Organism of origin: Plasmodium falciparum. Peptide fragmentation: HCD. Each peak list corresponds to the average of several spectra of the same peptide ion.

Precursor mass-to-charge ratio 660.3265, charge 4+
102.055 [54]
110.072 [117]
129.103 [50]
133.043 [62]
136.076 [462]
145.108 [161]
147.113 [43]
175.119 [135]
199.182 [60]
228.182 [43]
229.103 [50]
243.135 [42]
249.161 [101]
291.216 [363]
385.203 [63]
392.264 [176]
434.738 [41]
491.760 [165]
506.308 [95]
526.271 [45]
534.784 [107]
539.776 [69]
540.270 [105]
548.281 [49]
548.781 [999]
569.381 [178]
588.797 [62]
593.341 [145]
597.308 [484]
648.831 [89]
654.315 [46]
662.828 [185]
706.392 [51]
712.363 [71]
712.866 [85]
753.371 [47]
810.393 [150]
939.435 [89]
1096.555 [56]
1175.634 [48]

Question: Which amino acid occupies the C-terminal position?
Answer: K, that is, lysine.

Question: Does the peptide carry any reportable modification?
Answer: Yes. Reportable: an iTRAQ 4-plex tag on the N-terminus, carbamidomethylation on C17 and an iTRAQ 4-plex tag on K21.

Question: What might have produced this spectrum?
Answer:
1) (itraq4)-EISHGTVNNPMVYIEGC(cam)SNTK(itraq4) | very high, 99%

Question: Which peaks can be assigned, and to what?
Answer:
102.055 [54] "imm(E)"
110.072 [117] "imm(H)"
129.103 [50] "unknown"
133.043 [62] "imm(C(cam))"
136.076 [462] "imm(Y)"
145.108 [161] "intact tag"
147.113 [43] "unknown"
175.119 [135] "unknown"
199.182 [60] "unknown"
228.182 [43] "unknown"
229.103 [50] "PM internal"
243.135 [42] "IE internal"
249.161 [101] "unknown"
291.216 [363] "y1"
385.203 [63] "b6 2+"
392.264 [176] "y2"
434.738 [41] "b7 2+"
491.760 [165] "b8 2+"
506.308 [95] "y3"
526.271 [45] "unknown"
534.784 [107] "unknown"
539.776 [69] "b9-H2O 2+"
540.270 [105] "b9-NH3 2+"
548.281 [49] "unknown"
548.781 [999] "b9 2+"
569.381 [178] "unknown"
588.797 [62] "b10-NH3 2+"
593.341 [145] "y4"
597.308 [484] "b10 2+"
648.831 [89] "y10-H2O 2+"
654.315 [46] "b11-NH3 2+"
662.828 [185] "b11 2+"
706.392 [51] "unknown"
712.363 [71] "b12 2+"
712.866 [85] "b12 2+ 13C"
753.371 [47] "y5"
810.393 [150] "y6"
939.435 [89] "y7"
1096.555 [56] "b9"
1175.634 [48] "unknown"